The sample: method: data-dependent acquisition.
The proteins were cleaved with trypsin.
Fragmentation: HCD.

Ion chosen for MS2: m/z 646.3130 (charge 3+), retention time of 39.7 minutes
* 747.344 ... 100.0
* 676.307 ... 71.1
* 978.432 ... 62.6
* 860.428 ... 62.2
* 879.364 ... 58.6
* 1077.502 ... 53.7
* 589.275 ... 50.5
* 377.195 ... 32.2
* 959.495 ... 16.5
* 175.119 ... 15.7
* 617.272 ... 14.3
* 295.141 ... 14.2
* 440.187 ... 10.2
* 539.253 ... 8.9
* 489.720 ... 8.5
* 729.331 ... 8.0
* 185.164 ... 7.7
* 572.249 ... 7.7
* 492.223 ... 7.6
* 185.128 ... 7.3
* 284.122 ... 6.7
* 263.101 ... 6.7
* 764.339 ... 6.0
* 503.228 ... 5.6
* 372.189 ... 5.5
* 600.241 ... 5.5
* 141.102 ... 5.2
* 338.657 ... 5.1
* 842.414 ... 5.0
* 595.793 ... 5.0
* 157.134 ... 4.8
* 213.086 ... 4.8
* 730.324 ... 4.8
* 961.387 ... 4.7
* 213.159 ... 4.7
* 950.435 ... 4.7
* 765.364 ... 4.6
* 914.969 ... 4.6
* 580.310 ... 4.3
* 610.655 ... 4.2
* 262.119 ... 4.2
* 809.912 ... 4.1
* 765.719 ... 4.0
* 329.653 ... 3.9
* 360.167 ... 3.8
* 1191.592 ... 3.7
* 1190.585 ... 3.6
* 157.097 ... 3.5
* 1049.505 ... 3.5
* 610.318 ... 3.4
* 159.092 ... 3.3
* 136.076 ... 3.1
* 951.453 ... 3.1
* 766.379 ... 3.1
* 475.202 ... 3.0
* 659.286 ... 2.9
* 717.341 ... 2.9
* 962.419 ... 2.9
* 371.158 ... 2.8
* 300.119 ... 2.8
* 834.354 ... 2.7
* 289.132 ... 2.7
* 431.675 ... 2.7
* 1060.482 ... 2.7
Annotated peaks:
ion	m/z
y1 +R	175.119
y3 +AM	377.195
y4 +D	492.223
y5 +P	589.275
y5^2	295.141
y6 +S	676.307
y6^2	338.657
y7 +A	747.344
y8 +I	860.428
y9 +V	959.495
b3 +K[+57.0215]GE	372.189
b4 +M	503.228
b5 +N	617.272
b6 +F	764.339
b7 +D	879.364
b7^2	440.187
b8 +V	978.432
b8^2	489.720
b9 +V	1077.502
b9^2	539.253
b10 +I	1190.585
b10^2	595.793
y2-17	289.132
y3-17	360.167
y5-17	572.249
y6-17	659.286
y6-18^2	329.653
y7-18	729.331
y7-17	730.324
y8-18	842.414
b5-17	600.241
b7-17^2	431.675
b9-17	1060.482
a8	950.435
a9	1049.505
internal IA-28	157.134
internal IA	185.128
internal VI-28	185.164
internal PD	213.086
internal VI	213.159
internal NF	262.119
internal FD	263.101
internal PDA	284.122
internal SPD	300.119
internal ASPD	371.158
b10+i	1191.592
Likeliest peptide: K[+57.0215]GEMNFDVVIASPDAMR - 35%; [+57.0215]-KGEMNFDVVIASPDAMR - 20%; KGE[+57.0215]MNFDVVIASPDAMR - 20%